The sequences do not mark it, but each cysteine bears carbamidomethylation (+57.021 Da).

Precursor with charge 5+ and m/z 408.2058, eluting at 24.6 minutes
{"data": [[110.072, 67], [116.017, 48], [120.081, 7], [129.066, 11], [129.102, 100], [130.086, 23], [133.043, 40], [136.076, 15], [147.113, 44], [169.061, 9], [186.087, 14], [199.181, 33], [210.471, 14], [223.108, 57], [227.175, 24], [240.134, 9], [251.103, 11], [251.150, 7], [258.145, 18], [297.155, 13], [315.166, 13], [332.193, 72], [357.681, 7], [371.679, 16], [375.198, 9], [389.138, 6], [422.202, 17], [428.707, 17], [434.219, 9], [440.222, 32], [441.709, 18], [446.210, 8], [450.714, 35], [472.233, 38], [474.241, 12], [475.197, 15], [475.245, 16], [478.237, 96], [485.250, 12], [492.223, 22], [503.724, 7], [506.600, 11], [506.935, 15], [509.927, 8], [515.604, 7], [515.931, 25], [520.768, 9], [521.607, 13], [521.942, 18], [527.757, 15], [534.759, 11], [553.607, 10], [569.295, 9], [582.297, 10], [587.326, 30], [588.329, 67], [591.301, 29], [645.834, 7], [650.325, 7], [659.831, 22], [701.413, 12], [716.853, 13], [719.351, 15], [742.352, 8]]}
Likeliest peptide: SYKPEHTGPALHNLCGQK
How sure: almost certain
Other possibilities: none
Mods: only the fixed ones; Molecular formula: C88H137N27O27S; Theoretical neutral mass: 2035.9898 Da; Precursor mass error: +1.4 ppm; Bonds covered: 13 of 17; Protein: Highly divergent homeobox (HDX, Q7Z353); Protein positions: 230-247; Protein's organism: Homo sapiens
What each peak is:
ion	m/z
Imm-H	110.072
y1-H2O	129.102
y1-NH3	130.086
Imm-C(cam)	133.043
Imm-Y	136.076
y1	147.113
internal GQ	186.087
a2	223.108
b2	251.103
internal LH	251.150
y2-NH3	258.145
y3-NH3	315.166
y3	332.193
b6^2	371.679
b7^2	422.202
y7^2	428.707
b12^3	440.222
b8-H2O^2	441.709
b8^2	450.714
y4-NH3	475.197
b13^3	478.237
y8^2	485.250
y4	492.223
b14^3	515.931
y9^2	520.768
b10^2	534.759
y15^3	553.607
y10^2	569.295
b11-H2O^2	582.297
b11^2	591.301
b12^2	659.831
b13^2	716.853
y6	719.351
b6	742.352

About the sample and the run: The sample derives from Homo sapiens. The sample: strain: U2OS; material: cells; method: Q Exactive HF. The proteins were cleaved with trypsin. Method used for fragmentation: HCD.